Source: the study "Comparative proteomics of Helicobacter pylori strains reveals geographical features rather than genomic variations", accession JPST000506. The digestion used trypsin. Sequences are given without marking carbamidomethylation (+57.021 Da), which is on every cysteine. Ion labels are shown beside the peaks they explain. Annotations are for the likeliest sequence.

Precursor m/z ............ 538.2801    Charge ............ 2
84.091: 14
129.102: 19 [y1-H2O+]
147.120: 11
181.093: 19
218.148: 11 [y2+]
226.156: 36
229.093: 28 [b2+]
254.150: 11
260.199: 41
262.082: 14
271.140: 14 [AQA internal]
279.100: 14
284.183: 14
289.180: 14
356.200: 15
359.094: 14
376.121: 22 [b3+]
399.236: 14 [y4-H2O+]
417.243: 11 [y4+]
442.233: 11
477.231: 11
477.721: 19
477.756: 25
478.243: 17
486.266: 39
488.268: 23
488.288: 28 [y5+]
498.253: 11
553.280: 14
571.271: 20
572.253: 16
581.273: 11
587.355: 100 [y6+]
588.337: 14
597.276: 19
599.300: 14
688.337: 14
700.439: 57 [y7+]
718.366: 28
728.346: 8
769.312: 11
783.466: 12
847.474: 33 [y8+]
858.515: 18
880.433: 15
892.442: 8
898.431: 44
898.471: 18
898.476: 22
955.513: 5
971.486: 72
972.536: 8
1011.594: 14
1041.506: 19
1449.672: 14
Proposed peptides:
1. NNM[Oxidation]IVAQAAK | 0.99
Modifications: oxidation on M3
Chemical formula: C44H78N14O15S
Monoisotopic mass: 1074.5492 Da
Error: -3.3 ppm
Explained intensity: 29%
Cleavages seen: 6 of 9
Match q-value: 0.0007
Neutral mass: 1074.546 Da
Order not fixed by the main ion series: Q7-A8, A9-K10